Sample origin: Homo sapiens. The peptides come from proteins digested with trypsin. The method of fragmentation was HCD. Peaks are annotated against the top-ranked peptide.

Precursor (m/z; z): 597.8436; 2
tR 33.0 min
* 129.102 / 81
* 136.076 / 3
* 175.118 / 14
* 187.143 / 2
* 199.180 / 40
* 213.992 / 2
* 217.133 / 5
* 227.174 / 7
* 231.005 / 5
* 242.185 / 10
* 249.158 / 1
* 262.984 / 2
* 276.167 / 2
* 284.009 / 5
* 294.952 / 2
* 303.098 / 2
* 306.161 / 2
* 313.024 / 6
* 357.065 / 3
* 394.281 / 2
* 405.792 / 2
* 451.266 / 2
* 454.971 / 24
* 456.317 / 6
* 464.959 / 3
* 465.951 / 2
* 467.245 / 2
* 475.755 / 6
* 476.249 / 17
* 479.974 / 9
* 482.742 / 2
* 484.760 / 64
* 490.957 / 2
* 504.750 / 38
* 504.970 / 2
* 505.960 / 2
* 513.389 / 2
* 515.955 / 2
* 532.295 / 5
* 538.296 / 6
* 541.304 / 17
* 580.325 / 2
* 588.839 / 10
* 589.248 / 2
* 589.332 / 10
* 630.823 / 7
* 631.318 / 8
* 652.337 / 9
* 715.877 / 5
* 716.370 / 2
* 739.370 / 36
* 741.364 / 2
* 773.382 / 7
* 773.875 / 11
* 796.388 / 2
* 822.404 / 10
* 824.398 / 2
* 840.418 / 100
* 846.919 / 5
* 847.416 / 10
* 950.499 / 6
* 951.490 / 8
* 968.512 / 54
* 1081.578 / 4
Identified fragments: 136.076 imm(Y), 175.118 y1, 199.180 a2, 227.174 b2, 242.185 int(LK), 451.266 y3, 456.317 b4, 475.755 y8-H2O 2+, 476.249 y8-NH3 2+, 484.760 y8 2+, 532.295 y9-H2O 2+, 538.296 y4, 541.304 y9 2+, 588.839 p-H2O 2+, 589.332 p-NH3 2+, 652.337 y5, 739.370 y6, 822.404 y7-H2O, 840.418 y7, 950.499 y8-H2O, 951.490 y8-NH3, 968.512 y8
Proposed sequence: LLKTSNSYLR [0.99]
PTMs: none
Calculated mass: 1193.6768 Da
Precursor mass error: -3.5 ppm
Precursor neutral mass: 1193.673 Da
Order not fixed by the main ion series: Y8-L9